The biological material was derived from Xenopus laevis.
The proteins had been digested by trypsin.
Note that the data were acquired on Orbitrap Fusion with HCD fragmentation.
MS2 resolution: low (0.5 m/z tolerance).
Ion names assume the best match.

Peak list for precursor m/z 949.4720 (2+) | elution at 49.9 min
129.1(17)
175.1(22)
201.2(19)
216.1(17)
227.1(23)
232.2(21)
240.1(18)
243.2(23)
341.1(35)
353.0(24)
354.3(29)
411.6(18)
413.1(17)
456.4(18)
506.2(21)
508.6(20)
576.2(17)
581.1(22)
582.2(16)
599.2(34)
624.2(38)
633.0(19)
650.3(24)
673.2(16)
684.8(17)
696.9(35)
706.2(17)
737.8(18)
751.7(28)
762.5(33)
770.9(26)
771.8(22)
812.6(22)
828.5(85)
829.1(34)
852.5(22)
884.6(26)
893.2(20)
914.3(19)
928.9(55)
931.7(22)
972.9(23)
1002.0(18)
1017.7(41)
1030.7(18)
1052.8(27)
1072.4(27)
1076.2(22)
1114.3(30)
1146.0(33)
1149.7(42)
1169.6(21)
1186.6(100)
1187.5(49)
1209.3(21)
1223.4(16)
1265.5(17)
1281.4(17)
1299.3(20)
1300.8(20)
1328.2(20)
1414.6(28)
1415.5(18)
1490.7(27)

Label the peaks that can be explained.
y(1) (175.1) | y(2) (232.2) | b(2) (243.2) | b(5) (599.2) | y(6) (624.2) | y(13)^2 (650.3) | y(16)^2 (828.5) | y(10) (1072.4) | y(12) (1186.6) | y(12)+i (1187.5) | y(14) (1414.6) | y(14)+i (1415.5)

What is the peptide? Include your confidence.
{"LELQDIGGPVDHGTAYGR": "firm, 99%"}

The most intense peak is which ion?
Assignment for m/z 1186.6: y(12), i.e. the last 12 residues (GGPVDHGTAYGR), charge 1+.

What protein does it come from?
Glyoxalase domain-containing protein 4 (glod4.L, Q6GPJ6), residues 184 to 201.

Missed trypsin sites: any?
Zero missed sites.

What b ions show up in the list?
b2 and b5.